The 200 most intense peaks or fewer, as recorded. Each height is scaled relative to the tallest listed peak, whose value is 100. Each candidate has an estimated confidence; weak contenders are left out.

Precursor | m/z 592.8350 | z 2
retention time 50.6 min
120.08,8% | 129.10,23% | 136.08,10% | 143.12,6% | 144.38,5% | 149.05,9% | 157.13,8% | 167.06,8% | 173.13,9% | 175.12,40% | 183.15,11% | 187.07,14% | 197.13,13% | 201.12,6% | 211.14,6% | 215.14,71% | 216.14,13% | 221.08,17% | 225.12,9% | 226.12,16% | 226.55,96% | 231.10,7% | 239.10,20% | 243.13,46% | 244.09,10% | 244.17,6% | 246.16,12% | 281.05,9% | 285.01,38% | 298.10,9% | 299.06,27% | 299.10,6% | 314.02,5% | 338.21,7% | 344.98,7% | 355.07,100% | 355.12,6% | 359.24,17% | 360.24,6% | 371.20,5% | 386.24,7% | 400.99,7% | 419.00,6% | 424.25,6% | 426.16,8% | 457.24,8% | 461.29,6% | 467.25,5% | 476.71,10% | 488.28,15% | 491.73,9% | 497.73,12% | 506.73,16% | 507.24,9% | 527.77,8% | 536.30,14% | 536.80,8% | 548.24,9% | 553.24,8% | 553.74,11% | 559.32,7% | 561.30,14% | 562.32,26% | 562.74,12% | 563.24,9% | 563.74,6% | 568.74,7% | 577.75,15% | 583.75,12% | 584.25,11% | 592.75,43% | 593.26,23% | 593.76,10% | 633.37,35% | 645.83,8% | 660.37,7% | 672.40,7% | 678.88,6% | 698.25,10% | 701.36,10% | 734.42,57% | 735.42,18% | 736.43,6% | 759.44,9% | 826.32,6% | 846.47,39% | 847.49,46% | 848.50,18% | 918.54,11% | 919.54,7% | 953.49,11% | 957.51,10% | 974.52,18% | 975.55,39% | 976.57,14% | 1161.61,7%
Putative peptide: LPQSSLAELAR
Match confidence: 0.99
PTMs: none | Elemental formula: C51H89N15O17 | Monoisotopic mass: 1183.6561 Da | Precursor mass error: -0.5 ppm | Share of listed intensity explained: 15% | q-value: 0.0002
Identified fragments: 175.12 [y1]; 246.16 [y2]; 359.24 [y3]; 488.28 [y4]; 559.32 [y5]; 672.40 [y6]; 759.44 [y7]; 846.47 [y8]; 974.52 [y9]; 536.30 [y10++]; 211.14 [b2]; 957.51 [y9-NH3]; 527.77 [y10-NH3++]; 183.15 [a2]; 360.24 [y3 isotope]; 536.80 [y10++ isotope]

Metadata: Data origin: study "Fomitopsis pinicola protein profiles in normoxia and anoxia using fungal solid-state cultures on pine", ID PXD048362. Sample: Fomitopsis pinicola. Cleavage enzyme: trypsin. Measured on Orbitrap Exploris 480.